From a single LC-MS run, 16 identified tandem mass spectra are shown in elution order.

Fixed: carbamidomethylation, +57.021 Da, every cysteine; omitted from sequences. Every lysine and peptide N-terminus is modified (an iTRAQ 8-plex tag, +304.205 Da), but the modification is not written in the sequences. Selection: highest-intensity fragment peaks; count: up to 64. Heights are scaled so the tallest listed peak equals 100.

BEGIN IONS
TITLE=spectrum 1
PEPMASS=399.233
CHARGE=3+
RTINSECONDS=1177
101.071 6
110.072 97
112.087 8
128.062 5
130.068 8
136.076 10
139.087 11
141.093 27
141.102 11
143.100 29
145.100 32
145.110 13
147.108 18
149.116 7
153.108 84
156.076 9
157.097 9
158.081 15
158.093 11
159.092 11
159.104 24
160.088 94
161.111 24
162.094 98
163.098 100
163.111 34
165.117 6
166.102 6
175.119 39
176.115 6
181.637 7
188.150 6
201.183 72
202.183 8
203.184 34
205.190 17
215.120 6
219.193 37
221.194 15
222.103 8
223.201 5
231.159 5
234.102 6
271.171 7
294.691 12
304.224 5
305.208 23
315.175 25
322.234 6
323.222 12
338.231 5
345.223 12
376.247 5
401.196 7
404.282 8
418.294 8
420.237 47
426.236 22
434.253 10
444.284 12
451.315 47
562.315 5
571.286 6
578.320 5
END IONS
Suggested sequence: RFQDAVR, 0.85
Interpreted peaks: 101.07 [Imm-Q], 112.09 [Imm-R-NH3], 158.09 [y1-NH3], 175.12 [y1], 231.16 [b1++], 345.22 [y3], 426.24 [b4++], 571.29 [y5-NH3]

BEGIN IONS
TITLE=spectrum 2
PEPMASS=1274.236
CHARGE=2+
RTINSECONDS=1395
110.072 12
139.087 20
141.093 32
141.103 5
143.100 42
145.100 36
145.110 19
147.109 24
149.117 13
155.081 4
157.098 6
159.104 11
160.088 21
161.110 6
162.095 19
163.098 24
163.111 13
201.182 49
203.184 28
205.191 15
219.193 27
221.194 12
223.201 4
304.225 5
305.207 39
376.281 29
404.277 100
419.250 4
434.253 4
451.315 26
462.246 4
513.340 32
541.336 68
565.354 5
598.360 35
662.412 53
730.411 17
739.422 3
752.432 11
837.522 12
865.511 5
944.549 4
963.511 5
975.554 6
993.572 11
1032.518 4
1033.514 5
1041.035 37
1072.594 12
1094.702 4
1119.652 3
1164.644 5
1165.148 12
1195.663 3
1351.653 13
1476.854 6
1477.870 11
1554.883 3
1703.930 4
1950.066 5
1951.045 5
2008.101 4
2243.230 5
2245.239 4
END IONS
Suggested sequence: VHGPGIQSGTTNKPNK, 0.99
Interpreted peaks: 110.07 [Imm-H], 305.21 [intact tag], 376.28 [a1], 404.28 [b1], 451.32 [y1], 513.34 [a2], 541.34 [b2], 565.35 [y2], 598.36 [b3], 662.41 [y3], 752.43 [b5], 837.52 [a6], 865.51 [b6], 975.55 [y13++], 993.57 [b7], 1072.59 [y15++], 1094.70 [y4], 1554.88 [y9]

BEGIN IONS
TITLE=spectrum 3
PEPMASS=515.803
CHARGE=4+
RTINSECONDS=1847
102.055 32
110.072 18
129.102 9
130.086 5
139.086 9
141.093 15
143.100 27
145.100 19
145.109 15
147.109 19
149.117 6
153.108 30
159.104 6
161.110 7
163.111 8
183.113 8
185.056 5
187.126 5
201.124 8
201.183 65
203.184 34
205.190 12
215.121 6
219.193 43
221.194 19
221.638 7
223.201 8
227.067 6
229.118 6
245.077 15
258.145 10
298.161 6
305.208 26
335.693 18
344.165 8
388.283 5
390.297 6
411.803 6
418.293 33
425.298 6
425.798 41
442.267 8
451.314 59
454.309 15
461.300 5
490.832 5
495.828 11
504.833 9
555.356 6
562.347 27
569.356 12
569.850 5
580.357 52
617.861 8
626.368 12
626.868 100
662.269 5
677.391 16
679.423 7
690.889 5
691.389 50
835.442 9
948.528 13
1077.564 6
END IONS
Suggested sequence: LKGTEDEVEK, 0.99
Interpreted peaks: 102.06 [Imm-E], 305.21 [intact tag], 390.30 [a1], 418.29 [b1], 425.80 [b2++], 451.31 [y1], 454.31 [b3++], 495.83 [b4-H2O++], 504.83 [b4++], 562.35 [y2-H2O], 569.36 [b5++], 580.36 [y2], 617.86 [b6-H2O++], 626.87 [b6++], 679.42 [y3], 691.39 [b7++]

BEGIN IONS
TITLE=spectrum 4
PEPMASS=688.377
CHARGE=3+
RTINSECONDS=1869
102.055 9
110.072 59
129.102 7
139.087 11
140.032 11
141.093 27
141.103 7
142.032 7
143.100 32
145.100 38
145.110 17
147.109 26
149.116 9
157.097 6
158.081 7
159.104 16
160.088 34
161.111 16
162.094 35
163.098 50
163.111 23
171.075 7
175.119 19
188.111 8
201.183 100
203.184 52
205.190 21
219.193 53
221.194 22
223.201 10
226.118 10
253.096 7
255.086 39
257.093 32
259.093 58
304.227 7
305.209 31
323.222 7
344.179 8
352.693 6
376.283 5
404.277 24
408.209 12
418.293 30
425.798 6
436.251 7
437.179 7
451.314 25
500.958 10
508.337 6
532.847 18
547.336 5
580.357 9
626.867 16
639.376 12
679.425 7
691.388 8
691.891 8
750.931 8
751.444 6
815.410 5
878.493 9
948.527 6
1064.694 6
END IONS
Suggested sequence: MHNQIPQVTSDGK, 0.90
Interpreted peaks: 110.07 [Imm-H], 305.21 [intact tag], 344.18 [b3++], 408.21 [b4++], 436.25 [b1], 451.31 [y1], 508.34 [y2], 815.41 [b4]

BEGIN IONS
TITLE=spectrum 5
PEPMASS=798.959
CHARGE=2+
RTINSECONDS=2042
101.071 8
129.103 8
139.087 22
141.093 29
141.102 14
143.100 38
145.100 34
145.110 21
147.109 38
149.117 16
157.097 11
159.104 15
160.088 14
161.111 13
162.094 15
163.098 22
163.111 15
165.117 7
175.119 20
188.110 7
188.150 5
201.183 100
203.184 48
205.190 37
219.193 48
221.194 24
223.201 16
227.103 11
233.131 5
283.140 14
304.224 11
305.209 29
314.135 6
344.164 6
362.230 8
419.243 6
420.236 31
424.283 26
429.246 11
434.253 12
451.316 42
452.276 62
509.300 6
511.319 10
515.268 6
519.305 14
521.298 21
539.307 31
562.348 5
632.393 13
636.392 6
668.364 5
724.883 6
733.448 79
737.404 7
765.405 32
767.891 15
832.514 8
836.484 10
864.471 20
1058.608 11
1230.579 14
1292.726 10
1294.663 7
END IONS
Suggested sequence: FSPEVPGQK, 0.99
Interpreted peaks: 101.07 [Imm-Q], 283.14 [PGQ internal], 305.21 [intact tag], 314.14 [SPE internal], 424.28 [a1], 451.32 [y1], 452.28 [b1], 511.32 [a2], 521.30 [b2-H2O], 539.31 [b2], 562.35 [y2-NH3], 636.39 [y3], 733.45 [y4], 737.40 [a4], 765.41 [b4], 832.51 [y5], 864.47 [b5], 1058.61 [y7]

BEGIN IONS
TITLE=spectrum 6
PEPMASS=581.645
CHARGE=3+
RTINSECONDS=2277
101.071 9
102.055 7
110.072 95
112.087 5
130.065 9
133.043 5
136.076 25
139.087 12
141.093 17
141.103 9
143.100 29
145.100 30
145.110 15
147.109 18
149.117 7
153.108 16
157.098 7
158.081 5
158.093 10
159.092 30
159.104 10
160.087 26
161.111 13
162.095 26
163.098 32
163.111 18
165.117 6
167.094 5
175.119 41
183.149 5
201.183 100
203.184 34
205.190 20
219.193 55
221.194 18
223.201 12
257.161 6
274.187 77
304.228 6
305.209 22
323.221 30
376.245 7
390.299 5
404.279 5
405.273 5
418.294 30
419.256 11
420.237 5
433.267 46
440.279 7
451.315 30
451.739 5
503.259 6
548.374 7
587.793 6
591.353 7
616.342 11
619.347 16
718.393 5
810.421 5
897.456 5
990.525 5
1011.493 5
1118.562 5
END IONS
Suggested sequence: QWLNSGHINDVR, 0.99
Interpreted peaks: 101.07 [Imm-Q], 110.07 [Imm-H], 112.09 [Imm-R-NH3], 158.09 [y1-NH3], 159.09 [Imm-W], 175.12 [y1], 257.16 [y2-NH3], 274.19 [y2], 405.27 [a1], 433.27 [b1], 503.26 [y4], 591.35 [a2], 616.34 [y5], 619.35 [b2], 810.42 [y7], 897.46 [y8], 990.53 [b6], 1011.49 [y9]

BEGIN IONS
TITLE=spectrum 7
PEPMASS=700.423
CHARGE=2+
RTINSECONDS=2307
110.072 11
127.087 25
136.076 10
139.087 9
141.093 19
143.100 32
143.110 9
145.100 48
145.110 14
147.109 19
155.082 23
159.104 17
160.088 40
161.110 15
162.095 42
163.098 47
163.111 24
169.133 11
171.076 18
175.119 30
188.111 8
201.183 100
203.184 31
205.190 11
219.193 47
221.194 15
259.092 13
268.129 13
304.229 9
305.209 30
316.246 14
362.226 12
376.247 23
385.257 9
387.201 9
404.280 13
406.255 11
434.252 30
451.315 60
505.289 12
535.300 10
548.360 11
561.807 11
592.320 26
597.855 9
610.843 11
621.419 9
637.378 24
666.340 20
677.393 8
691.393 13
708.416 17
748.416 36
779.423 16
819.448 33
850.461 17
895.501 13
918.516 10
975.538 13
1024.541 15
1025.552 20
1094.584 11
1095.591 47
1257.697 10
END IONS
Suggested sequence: ETMLAVK, 0.90
Interpreted peaks: 305.21 [intact tag], 406.26 [a1], 434.25 [b1], 451.32 [y1], 535.30 [b2], 621.42 [y3], 666.34 [b3], 779.42 [b4], 850.46 [b5]

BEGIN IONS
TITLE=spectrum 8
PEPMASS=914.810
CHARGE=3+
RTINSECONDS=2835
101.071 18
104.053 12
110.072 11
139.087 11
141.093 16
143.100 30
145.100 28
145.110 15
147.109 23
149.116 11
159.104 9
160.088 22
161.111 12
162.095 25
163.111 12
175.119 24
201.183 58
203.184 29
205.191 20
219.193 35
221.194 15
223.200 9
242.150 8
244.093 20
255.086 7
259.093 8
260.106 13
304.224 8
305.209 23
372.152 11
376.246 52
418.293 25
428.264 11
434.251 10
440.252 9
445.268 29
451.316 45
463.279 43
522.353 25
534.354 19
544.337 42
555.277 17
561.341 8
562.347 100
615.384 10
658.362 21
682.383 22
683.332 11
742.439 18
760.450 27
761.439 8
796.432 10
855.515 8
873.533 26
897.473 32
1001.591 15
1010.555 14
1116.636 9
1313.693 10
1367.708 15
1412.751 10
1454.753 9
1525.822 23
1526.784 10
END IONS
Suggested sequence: ASVPTIQDQASAMQLSQCAK, 0.99
Interpreted peaks: 101.07 [Imm-Q], 104.05 [Imm-M], 242.15 [IQ internal], 244.09 [QD internal], 260.11 [MQ internal], 305.21 [intact tag], 372.15 [QDQ internal], 376.25 [b1], 440.25 [PTIQ internal], 445.27 [b2-H2O], 451.32 [y1], 463.28 [b2], 522.35 [y2], 534.35 [a3], 544.34 [b3-H2O], 555.28 [PTIQD internal], 562.35 [b3], 682.38 [y3], 683.33 [PTIQDQ internal], 742.44 [b5-H2O], 760.45 [b5], 855.52 [b6-H2O], 873.53 [b6], 897.47 [y5], 1001.59 [b7], 1010.56 [y6]

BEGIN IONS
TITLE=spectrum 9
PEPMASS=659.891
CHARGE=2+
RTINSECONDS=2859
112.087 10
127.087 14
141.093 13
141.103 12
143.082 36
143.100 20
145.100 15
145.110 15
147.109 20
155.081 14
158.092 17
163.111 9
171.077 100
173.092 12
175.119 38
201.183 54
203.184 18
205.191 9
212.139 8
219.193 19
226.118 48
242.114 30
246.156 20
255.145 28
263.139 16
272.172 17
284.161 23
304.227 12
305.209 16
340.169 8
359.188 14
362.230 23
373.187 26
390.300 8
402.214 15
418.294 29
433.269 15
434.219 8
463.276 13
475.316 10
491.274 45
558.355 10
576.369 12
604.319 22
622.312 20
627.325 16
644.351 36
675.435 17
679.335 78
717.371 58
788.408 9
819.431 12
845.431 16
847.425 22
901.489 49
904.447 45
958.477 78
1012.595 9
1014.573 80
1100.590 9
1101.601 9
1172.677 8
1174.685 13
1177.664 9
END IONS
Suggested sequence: LGTVPQFPR, 0.99
Interpreted peaks: 112.09 [Imm-R-NH3], 158.09 [y1-NH3], 175.12 [y1], 255.15 [y2-NH3], 272.17 [y2], 373.19 [PQF internal], 390.30 [a1], 402.21 [y3-NH3], 418.29 [b1], 475.32 [b2], 558.36 [b3-H2O], 576.37 [b3], 627.33 [y5-NH3], 644.35 [y5], 675.44 [b4], 901.49 [y8]

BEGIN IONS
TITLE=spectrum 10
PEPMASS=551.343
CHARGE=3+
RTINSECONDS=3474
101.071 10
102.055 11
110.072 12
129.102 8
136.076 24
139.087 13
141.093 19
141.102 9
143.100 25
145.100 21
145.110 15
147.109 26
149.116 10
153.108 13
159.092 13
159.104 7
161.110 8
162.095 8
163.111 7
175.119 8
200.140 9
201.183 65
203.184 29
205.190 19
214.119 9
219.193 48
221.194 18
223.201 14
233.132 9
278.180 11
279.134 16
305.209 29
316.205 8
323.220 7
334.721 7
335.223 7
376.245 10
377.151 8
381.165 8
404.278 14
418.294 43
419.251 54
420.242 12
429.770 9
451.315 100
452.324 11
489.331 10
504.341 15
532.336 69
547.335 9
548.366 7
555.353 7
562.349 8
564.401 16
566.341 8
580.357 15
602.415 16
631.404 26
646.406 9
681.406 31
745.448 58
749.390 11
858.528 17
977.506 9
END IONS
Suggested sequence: NIVNLLTEK, 0.99
Interpreted peaks: 102.06 [Imm-E], 305.21 [intact tag], 419.25 [b1], 451.32 [y1], 504.34 [a2], 532.34 [b2], 562.35 [y2-H2O], 580.36 [y2], 631.40 [b3], 681.41 [y3], 745.45 [b4], 858.53 [b5]

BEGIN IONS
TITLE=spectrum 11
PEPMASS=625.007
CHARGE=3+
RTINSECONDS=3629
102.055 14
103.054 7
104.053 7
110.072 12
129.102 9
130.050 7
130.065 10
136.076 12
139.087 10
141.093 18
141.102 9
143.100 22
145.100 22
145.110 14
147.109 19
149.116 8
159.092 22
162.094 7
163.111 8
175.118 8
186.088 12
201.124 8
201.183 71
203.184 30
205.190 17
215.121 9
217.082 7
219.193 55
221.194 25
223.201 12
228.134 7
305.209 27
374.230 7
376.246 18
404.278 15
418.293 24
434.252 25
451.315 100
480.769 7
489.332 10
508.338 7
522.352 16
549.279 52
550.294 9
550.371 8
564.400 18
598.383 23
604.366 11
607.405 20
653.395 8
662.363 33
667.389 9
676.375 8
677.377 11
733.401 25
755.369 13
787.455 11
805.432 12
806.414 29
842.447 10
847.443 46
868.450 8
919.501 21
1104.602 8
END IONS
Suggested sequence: EDIANLADEFK, 0.99
Interpreted peaks: 102.06 [Imm-E], 305.21 [intact tag], 434.25 [b1], 451.32 [y1], 549.28 [b2], 598.38 [y2], 662.36 [b3], 733.40 [b4], 842.45 [y4], 847.44 [b5]

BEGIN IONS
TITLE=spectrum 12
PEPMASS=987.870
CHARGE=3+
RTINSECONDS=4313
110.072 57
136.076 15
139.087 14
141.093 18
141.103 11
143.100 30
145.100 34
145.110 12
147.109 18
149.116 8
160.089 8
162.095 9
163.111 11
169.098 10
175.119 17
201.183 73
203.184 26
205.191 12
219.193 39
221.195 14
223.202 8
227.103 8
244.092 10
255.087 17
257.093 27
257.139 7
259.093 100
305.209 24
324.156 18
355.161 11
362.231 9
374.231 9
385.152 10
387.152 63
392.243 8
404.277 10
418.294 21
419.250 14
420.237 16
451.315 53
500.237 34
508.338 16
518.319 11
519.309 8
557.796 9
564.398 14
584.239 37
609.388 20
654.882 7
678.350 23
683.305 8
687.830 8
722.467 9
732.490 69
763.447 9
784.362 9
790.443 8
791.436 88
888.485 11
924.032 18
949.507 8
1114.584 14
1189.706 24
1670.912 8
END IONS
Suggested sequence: NVCLPPEMEVALTEDQVPALK, 0.90
Interpreted peaks: 305.21 [intact tag], 324.16 [PPE internal], 419.25 [b1], 451.32 [y1], 518.32 [b2], 564.40 [y2], 584.24 [PPEME internal], 678.35 [b3], 683.31 [PPEMEV internal], 732.49 [y4], 791.44 [b4], 888.49 [b5], 1114.58 [b7]

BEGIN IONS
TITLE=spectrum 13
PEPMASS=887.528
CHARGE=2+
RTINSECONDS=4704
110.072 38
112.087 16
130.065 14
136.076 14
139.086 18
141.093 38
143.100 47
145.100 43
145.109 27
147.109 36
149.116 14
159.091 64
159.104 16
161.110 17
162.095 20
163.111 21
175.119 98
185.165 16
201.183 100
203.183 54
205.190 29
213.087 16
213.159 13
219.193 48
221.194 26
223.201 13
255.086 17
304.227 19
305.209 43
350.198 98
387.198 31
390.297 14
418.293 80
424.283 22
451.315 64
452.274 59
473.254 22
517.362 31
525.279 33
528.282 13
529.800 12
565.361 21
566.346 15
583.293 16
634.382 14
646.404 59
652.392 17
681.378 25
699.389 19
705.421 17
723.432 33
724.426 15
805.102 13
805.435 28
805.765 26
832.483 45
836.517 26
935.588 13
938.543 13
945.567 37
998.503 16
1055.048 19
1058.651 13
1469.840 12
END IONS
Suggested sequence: FLSAIVSSVDK, 0.99
Interpreted peaks: 305.21 [intact tag], 424.28 [a1], 451.32 [y1], 452.27 [b1], 565.36 [b2], 566.35 [y2], 634.38 [b3-H2O], 652.39 [b3], 705.42 [b4-H2O], 723.43 [b4], 836.52 [b5], 935.59 [b6], 938.54 [y6]

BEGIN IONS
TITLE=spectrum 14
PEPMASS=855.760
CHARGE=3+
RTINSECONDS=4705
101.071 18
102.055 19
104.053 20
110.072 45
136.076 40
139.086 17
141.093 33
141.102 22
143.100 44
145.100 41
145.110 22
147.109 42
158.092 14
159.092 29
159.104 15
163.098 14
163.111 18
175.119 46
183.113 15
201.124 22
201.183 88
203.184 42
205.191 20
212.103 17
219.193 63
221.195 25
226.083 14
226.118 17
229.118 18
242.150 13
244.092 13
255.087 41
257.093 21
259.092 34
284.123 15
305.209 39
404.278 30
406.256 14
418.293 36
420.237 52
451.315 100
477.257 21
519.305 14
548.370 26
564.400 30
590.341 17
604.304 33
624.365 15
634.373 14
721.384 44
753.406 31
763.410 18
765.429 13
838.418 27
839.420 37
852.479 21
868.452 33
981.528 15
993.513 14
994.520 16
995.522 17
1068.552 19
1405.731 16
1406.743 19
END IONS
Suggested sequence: GDLMFLLDSSASVSHYEFSR, 0.90
Interpreted peaks: 102.06 [Imm-E], 104.05 [Imm-M], 110.07 [Imm-H], 136.08 [Imm-Y], 158.09 [y1-NH3], 175.12 [y1], 305.21 [intact tag], 477.26 [b2], 590.34 [b3], 721.38 [b4], 868.45 [b5], 981.53 [b6]

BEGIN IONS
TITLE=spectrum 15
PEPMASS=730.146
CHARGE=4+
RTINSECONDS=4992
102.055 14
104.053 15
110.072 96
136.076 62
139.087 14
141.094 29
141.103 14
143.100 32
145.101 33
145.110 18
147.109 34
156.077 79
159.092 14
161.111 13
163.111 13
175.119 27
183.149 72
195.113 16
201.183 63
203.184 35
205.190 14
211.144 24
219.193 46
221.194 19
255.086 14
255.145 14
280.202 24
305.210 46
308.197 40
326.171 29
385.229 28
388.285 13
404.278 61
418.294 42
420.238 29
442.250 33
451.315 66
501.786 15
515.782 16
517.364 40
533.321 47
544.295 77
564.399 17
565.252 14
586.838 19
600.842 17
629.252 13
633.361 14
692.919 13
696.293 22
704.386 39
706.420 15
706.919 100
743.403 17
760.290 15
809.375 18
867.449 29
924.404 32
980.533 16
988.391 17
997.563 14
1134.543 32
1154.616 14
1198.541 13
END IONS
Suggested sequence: LDGNYLKPPIPLDLMM[+15.9949]CFR, 0.85 or LDGNYLKPPIPLDLM[+15.9949]MCFR, 0.10
Same sequence; the site is what is uncertain.
Interpreted peaks for the first candidate: 104.05 [Imm-M], 136.08 [Imm-Y], 175.12 [y1], 305.21 [intact tag], 308.20 [PPI internal], 326.17 [PLD internal], 418.29 [b1], 533.32 [b2], 565.25 [y4-CH4SO], 629.25 [y4], 633.36 [PPIPLD internal], 696.29 [y5-CH4SO], 704.39 [b4], 706.92 [b7++], 760.29 [y5], 809.38 [y6-CH4SO], 867.45 [b5], 924.40 [y7-CH4SO], 980.53 [b6], 988.39 [y7], 1134.54 [y9-CH4SO], 1198.54 [y9]

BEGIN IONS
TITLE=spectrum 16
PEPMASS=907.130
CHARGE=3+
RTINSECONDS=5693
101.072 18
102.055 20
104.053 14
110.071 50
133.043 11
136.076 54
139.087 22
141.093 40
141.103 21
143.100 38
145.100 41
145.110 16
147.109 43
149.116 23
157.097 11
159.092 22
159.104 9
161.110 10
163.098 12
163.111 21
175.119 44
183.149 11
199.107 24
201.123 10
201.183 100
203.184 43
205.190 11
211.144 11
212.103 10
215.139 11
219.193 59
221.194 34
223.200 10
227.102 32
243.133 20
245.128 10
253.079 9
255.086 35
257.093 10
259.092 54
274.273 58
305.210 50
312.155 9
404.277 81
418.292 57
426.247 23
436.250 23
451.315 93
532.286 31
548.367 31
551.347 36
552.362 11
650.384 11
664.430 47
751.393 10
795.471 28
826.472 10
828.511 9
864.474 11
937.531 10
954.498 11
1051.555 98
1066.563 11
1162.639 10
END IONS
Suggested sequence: VFIMDNCEELIPEYLNFIR, 0.90
Interpreted peaks: 102.06 [Imm-E], 104.05 [Imm-M], 133.04 [Imm-C(cam)], 136.08 [Imm-Y], 175.12 [y1], 305.21 [intact tag], 404.28 [b1], 532.29 [y4-NH3], 551.35 [b2], 664.43 [b3], 795.47 [b4], 954.50 [y7], 1051.56 [y8]

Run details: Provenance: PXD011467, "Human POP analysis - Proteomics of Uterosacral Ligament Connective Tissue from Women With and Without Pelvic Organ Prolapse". Sample species: Homo sapiens. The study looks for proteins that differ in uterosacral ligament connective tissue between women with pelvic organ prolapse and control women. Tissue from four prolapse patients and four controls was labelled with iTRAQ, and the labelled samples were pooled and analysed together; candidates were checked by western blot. Sample details: material: uterosacral ligament connective tissue. Protease for the digest: trypsin. The data come from Q Exactive.